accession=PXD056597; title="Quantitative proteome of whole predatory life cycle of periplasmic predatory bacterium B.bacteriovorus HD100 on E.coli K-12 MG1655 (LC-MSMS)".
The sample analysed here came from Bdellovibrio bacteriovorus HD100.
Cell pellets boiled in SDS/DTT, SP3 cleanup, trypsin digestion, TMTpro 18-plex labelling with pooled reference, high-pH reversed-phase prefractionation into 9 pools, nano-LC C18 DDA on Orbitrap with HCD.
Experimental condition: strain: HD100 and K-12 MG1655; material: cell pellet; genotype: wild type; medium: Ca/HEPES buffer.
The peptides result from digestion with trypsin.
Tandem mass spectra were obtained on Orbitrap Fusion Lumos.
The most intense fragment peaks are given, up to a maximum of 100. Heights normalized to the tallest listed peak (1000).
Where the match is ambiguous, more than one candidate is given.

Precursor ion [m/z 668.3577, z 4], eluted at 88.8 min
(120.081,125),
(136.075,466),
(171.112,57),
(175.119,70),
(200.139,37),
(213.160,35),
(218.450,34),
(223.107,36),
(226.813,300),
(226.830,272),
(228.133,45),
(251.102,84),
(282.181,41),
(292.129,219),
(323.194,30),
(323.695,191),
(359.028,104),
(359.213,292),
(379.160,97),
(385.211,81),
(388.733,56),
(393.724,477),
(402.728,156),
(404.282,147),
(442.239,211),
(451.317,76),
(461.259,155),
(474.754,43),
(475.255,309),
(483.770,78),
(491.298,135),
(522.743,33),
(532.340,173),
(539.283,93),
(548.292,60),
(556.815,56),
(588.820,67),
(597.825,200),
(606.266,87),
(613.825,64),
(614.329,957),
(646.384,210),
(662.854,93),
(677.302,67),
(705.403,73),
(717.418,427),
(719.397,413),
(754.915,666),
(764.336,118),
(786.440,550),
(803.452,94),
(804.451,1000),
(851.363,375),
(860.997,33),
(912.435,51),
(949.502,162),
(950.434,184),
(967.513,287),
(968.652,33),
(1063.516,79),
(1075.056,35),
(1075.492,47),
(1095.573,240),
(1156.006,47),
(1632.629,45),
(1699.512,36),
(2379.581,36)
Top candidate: (tmtpro)-EK(tmtpro)DMDPLAVLVSSANAMDR (confidence 0.99)
Modifications: a TMTpro tag on the N-terminus and a TMTpro tag on K2 | Elemental formula: C101[13C]14H194N26[15N]4O37S2 | Monoisotopic mass: 2669.4014 Da | Error: +0.1 ppm | Cleavages seen: 13 of 18 | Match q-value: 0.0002 | Neutral mass: 2669.402 Da
Assigned peaks:
y1	175.119
y5	606.266
y6	677.302
y7	764.336
y8	851.363
y9	950.434
y10	1063.516
b3++	491.298
b4++	556.815
b5++	614.329
b6++	662.854
b7++	719.397
b8++	754.915
b9++	804.451
b10++	860.997
internal PLA	282.181